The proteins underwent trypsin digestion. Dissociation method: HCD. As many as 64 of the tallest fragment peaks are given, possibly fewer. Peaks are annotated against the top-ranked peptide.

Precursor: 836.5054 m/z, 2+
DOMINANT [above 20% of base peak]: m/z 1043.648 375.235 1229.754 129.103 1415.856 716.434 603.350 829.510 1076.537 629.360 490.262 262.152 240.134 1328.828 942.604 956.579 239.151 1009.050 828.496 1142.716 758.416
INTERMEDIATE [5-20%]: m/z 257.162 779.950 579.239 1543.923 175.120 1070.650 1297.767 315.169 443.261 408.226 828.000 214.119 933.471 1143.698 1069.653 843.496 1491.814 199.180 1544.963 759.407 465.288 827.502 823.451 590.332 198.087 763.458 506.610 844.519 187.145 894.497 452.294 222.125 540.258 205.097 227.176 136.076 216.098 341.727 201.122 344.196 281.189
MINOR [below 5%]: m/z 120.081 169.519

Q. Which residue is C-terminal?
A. It is arginine (R).

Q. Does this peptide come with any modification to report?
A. The answer is no.

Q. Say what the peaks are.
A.
  175.120 y1 +R
  262.152 y2 +S
  375.235 y3 +I
  490.262 y4 +D
  603.350 y5 +L
  716.434 y6 +I
  829.510 y7 +L
  942.604 y8 +L
  1043.648 y9 +T
  1142.716 y10 +V
  1229.754 y11 +S
  1328.828 y12 +V
  1415.856 y13 +S
  1543.923 y14 +Q
  257.162 b2 +KQ
  344.196 b3 +S
  443.261 b4 +V
  629.360 b6 +SV
  843.496 b8 +TL
  956.579 b9 +L
  1069.653 b10 +I
  1297.767 b12 +LD
  763.458 y14-H2O++
  239.151 b2-H2O
  240.134 b2-NH3
  827.502 parent-H2O++
  828.000 parent-NH3++
  198.087 int. QS-H2O
  199.180 int. LL-CO
  201.122 int. VT
  216.098 int. QS
  227.176 int. LL
  315.169 int. QSV
  1070.650 b10 isotope

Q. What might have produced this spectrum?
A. KQSVSVTLLILDISR
Match probability: 0.99